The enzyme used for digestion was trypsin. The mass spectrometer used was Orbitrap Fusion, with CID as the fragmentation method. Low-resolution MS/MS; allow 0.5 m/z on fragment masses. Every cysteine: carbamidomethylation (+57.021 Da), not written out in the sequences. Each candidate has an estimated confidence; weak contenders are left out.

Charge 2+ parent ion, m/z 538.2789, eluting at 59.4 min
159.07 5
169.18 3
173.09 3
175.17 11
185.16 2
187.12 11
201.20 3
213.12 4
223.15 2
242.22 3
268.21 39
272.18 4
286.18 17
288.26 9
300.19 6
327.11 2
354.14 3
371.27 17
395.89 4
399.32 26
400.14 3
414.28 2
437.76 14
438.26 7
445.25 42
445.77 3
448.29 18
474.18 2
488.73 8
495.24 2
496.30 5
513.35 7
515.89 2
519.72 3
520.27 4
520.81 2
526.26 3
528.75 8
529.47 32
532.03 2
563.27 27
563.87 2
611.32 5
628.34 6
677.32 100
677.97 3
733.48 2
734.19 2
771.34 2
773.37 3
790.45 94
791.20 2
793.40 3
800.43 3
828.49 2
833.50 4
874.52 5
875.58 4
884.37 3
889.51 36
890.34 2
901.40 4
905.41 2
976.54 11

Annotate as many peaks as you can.
677.32  y5
790.45  y6
445.25  y7 2+
268.21  b3-H2O
889.51  y7
529.47  parent-H2O 2+
563.27  y4
399.32  b4
448.29  y3
371.27  a4
286.18  b3
187.12  b2
175.17  y1
976.54  y8
288.26  y2
513.35  b5
628.34  b6
611.32  b6-NH3
496.30  b5-NH3
159.07  a2
395.89  y6 2+
901.40  b8
400.14  b4 isotope
169.18  b2-H2O
773.37  y6-NH3
884.37  b8-NH3
771.34  b7-NH3
890.34  y7 isotope

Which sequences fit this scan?
VSVLNDCLR [confident, 99%]

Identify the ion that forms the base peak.
The ion y5 accounts for m/z 677.32: the last 5 residues (NDCLR), charge 1+.

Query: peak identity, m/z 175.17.
m/z 175.17 is due to y1, that is, the last residue (R), charge 1+.

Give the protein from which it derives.
40S ribosomal protein S15a (AB1Y20_003160, A0AB34JB22), residues 4 to 12.

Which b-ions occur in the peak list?
b2, b3, b4, b5, b6 and b8.